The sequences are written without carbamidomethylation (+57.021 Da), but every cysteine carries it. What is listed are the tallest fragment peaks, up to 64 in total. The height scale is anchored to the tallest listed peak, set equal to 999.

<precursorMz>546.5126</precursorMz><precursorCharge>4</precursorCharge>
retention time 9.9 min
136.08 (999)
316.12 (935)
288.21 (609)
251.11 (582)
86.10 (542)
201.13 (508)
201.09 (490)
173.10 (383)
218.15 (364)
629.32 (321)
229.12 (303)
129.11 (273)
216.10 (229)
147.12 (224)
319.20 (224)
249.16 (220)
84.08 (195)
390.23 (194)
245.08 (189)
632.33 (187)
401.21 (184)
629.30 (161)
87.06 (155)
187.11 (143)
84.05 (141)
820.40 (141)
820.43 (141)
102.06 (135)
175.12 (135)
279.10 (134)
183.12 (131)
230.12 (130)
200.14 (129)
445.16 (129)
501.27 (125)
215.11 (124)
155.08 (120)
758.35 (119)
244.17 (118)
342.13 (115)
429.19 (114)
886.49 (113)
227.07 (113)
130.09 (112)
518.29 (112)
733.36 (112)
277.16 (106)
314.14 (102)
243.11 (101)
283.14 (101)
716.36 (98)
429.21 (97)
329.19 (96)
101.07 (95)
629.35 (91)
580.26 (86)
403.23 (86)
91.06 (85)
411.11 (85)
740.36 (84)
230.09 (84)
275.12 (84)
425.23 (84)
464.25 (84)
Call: AEDLITNNDVDYSTNQATAK
Match confidence: 99%
Alternative assignments: none found
Chemical formula: C90H143N25O38
Theoretical neutral mass: 2182.0026 Da
Matched intensity: 37%
Bonds covered: 11 of 19
From protein: LPP20 lipoprotein (lpp20, P0A0V0)
Position in protein: 69-88
Taxon: Helicobacter pylori
Neutral mass: 2182.021 Da
Residues whose order the peaks leave open: A1-E2, I5-Y12
Peak labels:
imm(Q): 101.07
y1: 147.12
a2: 173.10
y4-NH3++: 187.11
y2-H2O: 200.14
b2: 201.09
y2-NH3: 201.13
y2: 218.15
internal NQA: 314.14
b3: 316.12
y3: 319.20
internal ITN: 329.19
y4: 390.23
b4: 429.19
y5-NH3: 501.27
y5: 518.29
y6: 632.33
y7-NH3: 716.36
y7: 733.36
b7-NH3: 740.36
y8: 820.40

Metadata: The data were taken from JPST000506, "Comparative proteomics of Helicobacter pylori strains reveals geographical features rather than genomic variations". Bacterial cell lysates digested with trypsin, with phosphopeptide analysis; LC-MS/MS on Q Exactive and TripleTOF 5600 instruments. Sample conditions: organism: Helicobacter pylori. Cleaved with trypsin.